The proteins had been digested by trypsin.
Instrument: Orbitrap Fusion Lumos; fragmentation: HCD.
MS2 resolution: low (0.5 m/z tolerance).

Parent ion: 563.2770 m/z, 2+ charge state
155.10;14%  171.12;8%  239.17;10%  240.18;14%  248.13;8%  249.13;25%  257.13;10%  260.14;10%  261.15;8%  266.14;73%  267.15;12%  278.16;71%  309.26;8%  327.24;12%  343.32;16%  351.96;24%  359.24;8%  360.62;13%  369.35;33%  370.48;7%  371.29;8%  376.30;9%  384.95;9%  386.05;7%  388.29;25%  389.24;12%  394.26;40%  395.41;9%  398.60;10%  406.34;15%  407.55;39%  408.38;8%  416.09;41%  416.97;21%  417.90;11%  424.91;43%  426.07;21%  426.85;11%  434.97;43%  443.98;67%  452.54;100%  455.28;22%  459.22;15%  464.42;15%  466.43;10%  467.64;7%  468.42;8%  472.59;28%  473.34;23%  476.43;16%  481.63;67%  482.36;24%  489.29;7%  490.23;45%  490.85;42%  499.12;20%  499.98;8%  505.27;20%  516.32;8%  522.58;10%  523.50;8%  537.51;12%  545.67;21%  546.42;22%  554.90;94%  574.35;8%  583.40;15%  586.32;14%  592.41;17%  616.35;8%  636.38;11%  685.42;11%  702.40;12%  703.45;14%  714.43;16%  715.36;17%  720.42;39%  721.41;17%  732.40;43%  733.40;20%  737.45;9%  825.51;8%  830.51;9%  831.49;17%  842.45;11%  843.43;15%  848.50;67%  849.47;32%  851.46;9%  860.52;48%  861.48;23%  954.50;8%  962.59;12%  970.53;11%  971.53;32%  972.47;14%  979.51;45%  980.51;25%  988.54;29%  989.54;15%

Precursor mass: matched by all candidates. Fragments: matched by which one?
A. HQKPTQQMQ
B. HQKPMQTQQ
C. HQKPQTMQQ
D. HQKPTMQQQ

A.

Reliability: 0.99
Peak assignments: 248.13 [b2-H2O], 249.13 [b2-NH3], 260.14 [y2-H2O], 266.14 [b2], 278.16 [y2], 376.30 [b3-H2O], 394.26 [b3], 395.41 [b3 13C], 406.34 [y3], 424.91 [b7^2], 473.34 [b4-H2O], 574.35 [b5-H2O], 592.41 [b5], 702.40 [b6-H2O], 715.36 [y6-NH3], 720.42 [b6], 721.41 [b6 13C], 732.40 [y6], 733.40 [y6 13C], 830.51 [b7-H2O], 831.49 [b7-NH3], 842.45 [y7-H2O], 843.43 [y7-NH3], 848.50 [b7], 849.47 [b7 13C], 860.52 [y7], 861.48 [y7 13C], 970.53 [y8-H2O], 979.51 [b8], 980.51 [b8 13C], 988.54 [y8], 989.54 [y8 13C]